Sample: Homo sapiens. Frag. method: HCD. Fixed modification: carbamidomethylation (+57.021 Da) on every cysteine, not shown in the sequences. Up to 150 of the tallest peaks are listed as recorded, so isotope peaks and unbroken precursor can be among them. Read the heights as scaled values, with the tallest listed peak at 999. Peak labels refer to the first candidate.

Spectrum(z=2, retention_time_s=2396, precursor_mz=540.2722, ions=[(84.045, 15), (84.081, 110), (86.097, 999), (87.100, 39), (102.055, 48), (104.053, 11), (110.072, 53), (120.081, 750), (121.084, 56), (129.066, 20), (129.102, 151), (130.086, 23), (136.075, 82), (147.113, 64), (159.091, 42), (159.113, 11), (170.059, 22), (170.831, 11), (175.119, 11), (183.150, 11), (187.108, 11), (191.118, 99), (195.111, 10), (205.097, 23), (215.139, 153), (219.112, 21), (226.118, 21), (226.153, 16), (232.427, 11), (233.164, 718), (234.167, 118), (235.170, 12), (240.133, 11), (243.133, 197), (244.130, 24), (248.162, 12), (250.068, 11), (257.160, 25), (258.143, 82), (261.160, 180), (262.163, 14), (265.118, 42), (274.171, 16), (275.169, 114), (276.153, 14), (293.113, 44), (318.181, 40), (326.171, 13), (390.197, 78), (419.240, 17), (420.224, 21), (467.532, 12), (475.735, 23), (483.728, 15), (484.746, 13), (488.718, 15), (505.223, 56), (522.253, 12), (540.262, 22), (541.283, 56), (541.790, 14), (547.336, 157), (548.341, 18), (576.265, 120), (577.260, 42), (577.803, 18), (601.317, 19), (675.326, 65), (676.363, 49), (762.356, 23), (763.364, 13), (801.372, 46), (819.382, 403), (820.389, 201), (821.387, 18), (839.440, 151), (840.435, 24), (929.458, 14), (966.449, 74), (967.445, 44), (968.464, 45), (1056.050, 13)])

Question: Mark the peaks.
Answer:
ion	m/z
y1	147.11
y2	275.17
y3	390.20
y4	505.22
y5	576.27
y6	675.33
y7	762.36
y8	819.38
y9	966.45
y9++	483.73
b2	261.16
b3	318.18
y1-H2O	129.10
y1-NH3	130.09
y2-H2O	257.16
y2-NH3	258.14
y8-H2O	801.37
a2	233.16
internal-SV-CO	159.11
internal-SV	187.11
internal-FG	205.10
internal-GSV-H2O	226.12
internal-GSV	244.13
Q-NH3 immonium	84.05
K-NH3 immonium	84.08
L/I immonium	86.10
F immonium	120.08
L/I immonium isotope	87.10
F immonium isotope	121.08
a2 isotope	234.17
a2 2nd isotope	235.17
b2 isotope	262.16
y7 isotope	763.36
y8 isotope	820.39
y8 2nd isotope	821.39
y9 isotope	967.45

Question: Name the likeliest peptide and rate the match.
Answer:
#1 LFGSVADDQK, probability 99%

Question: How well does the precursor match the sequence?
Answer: theoretical_mz=540.2720; error=+0.3 ppm.